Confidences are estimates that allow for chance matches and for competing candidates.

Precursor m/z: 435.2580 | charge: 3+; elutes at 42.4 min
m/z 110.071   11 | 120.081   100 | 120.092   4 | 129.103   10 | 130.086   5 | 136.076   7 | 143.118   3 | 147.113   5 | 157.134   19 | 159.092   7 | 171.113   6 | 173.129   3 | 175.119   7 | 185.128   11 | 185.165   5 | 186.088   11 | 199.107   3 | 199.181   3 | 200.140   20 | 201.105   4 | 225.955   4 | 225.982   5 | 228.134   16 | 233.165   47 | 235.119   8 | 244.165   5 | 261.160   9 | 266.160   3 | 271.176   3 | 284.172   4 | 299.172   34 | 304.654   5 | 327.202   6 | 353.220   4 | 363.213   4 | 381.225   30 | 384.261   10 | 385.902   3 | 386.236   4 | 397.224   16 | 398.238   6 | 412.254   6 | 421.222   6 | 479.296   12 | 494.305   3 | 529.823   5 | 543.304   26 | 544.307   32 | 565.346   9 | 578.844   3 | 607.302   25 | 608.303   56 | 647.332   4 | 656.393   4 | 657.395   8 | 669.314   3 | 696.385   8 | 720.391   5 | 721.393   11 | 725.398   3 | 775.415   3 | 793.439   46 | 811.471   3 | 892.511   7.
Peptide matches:
- LANIVPMAIPHK (50%)
- LANIVPMALPHK (50%)
Fragment assignments, taking the likeliest candidate: 793.439 -> y7; 299.172 -> b3; 381.225 -> y3; 157.134 -> a2; 397.224 -> y7(2+); 185.128 -> b2; 110.071 -> imm(H); 384.261 -> a4; 129.103 -> y1-H2O; 565.346 -> y5; 696.385 -> y6; 892.511 -> y8; 398.238 -> internal ANIV; 327.202 -> internal NIV; 412.254 -> b4; 147.113 -> y1; 130.086 -> y1-NH3; 363.213 -> y3-H2O; 284.172 -> y2; 647.332 -> internal PMAIPH; 271.176 -> a3; 266.160 -> y2-H2O; 494.305 -> y4

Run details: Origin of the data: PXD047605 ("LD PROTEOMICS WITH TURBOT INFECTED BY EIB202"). Taxonomy: Scophthalmus maximus. Proteins were cut into peptides with trypsin. The measurements used Q Exactive HF as the mass spectrometer and HCD for fragmentation.